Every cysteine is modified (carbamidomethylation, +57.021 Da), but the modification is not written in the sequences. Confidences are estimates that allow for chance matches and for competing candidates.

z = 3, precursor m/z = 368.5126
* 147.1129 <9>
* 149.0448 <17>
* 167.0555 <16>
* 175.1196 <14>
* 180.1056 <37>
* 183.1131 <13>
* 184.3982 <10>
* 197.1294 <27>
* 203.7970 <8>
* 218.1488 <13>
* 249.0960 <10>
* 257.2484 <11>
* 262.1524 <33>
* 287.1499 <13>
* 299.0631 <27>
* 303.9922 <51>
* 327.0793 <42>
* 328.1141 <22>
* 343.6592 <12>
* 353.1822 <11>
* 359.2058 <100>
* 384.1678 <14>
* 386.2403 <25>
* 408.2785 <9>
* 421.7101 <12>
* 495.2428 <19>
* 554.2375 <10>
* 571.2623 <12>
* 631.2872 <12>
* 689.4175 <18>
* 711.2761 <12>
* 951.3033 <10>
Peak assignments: y1 +R (175.12), y2 +S (262.15), y3 +P (359.21), y3^2 (180.11), y6^2 +PDD (343.66), y7^2 +R (421.71), y8^2 +F (495.24), internal PDD (328.11)
Top candidate: NFRPDDPSR [almost certain]
Elemental formula: C46H70N16O16 | Mass error: +0.4 ppm | Intensity explained: 38% | Bonds covered: 6 of 8 | Protein match: dynamin GTPase (dnm1a, A0A8M9Q2T8) | Position in protein: 316-324 | Measured neutral mass: 1102.516 Da

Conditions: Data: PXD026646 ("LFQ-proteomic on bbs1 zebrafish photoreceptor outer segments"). Organism of origin: Danio rerio. Experimental condition: material: photoreceptor outer segments (retina); genotype: bbs1 knockout; time: adult, 5 months; extract: sucrose gradient enriched outer segments. The protease here was trypsin. Instrument = Q Exactive HF; fragmentation = HCD.